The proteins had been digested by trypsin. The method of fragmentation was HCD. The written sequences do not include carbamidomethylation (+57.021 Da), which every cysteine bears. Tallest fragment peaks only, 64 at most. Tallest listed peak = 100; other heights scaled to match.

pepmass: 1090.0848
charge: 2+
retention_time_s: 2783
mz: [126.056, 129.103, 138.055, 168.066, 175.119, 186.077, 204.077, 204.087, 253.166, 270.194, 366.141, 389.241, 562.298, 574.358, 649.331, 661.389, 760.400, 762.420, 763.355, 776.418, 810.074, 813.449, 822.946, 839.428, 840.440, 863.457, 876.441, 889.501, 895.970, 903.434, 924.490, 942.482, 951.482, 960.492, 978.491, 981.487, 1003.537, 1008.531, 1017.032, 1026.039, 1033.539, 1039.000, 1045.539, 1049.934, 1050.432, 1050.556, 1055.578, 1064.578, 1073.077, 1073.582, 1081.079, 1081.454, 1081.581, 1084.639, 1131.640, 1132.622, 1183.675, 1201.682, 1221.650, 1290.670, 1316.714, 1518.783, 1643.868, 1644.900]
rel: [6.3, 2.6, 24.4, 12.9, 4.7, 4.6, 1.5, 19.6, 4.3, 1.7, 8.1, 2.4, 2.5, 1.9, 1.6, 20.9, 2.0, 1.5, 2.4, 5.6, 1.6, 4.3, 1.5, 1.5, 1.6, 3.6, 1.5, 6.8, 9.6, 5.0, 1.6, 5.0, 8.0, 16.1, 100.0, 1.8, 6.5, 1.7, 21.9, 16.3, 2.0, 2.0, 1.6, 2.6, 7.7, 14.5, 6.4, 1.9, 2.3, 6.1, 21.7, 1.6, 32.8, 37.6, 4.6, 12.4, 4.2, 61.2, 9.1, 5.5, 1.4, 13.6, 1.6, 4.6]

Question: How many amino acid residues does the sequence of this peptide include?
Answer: Residues: 19.

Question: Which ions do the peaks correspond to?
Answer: 389.24 y3; 574.36 y5; 661.39 y6; 776.42 y7; 889.50 y8; 1201.68 y11; 1316.71 y12; 1033.54 y18²⁺; 270.19 b2; 562.30 b4; 649.33 b5; 762.42 b6; 863.46 b7; 978.49 b8; 1290.67 b11; 1518.78 b13; 895.97 b16²⁺; 960.49 b17²⁺; 1017.03 b18²⁺; 129.10 y1-H2O; 1183.68 y11-H2O; 253.17 b2-NH3; 951.48 b17-H2O²⁺; 1081.08 prec-H2O²⁺; 1081.58 prec-NH3²⁺

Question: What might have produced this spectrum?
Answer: IRYESLTDPSKLDSGKELK
ID confidence: very strong

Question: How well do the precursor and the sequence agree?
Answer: The calculated value is m/z 1090.0839, and the resulting error is +0.8 ppm.

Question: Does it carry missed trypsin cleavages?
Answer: Uncut after R2, K11 and K16; total 3.

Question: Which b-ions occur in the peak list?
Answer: b2, b4, b5, b6, b7, b8, b11, b13, b16, b17 and b18.

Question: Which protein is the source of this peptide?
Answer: Heat shock protein HSP 90-beta (HSP90AB1, P08238), residues 54 to 72 (not unique: other genes encoding it, 2).